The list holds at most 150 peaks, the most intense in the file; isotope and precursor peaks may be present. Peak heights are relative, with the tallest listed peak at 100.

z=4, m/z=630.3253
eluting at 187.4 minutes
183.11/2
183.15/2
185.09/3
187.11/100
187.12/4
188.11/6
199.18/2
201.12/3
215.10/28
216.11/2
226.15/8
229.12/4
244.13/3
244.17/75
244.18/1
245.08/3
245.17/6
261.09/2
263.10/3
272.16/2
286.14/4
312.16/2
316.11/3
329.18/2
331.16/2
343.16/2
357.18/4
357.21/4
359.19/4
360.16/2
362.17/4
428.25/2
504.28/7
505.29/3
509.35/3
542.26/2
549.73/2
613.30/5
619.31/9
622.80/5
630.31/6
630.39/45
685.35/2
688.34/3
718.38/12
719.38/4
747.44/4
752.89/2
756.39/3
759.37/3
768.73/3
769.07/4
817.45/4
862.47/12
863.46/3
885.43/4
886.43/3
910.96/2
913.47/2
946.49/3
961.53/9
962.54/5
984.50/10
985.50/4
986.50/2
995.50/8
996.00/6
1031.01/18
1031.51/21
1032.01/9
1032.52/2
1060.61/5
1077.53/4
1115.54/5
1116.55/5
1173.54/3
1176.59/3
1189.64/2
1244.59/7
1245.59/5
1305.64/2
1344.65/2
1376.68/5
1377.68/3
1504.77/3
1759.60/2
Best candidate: DVAGLDEAKAEVMEVVDFLKDPK
Reliability: 99%
Calculated monoisotopic mass: 2517.2673 Da
Mass error: +1.9 ppm
Cleavages seen: 11 of 22
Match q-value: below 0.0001
Protein's organism: Chlorobaculum tepidum
Order taken from the database: D1-V2, D6-M13, F18-K20, P22-K23
Interpreted peaks: y2 at 244.17; y3 at 359.19; y6 at 747.44; y7 at 862.47; y8 at 961.53; y9 at 1060.61; y10 at 1189.64; y18³⁺ at 688.34; y21³⁺ at 768.73; b2 at 215.10; b3 at 286.14; b4 at 343.16; y2-H2O at 226.15; a2 at 187.11; internal-LD-CO at 201.12; internal-LD at 229.12; internal-KD at 244.13; internal-DE at 245.08; internal-ME at 261.09; internal-DF at 263.10; internal-DEA at 316.11; internal-EAK at 329.18; internal-AGLD at 357.18; internal-LKD at 357.21; internal-EVM at 360.16; internal-VDF at 362.17; internal-KAEV at 428.25; internal-DFLK at 504.28; a2 13C at 188.11; b2 13C at 216.11; y2 13C at 245.17; internal-DFLK 13C at 505.29; y21³⁺ 13C at 769.07; y7 13C at 863.46; y8 13C at 962.54

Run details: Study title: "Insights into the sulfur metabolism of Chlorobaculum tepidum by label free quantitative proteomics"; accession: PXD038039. The sample under study is from Chlorobaculum tepidum TLS. Peptides were produced with trypsin as the protease. Precursor fragmentation: HCD.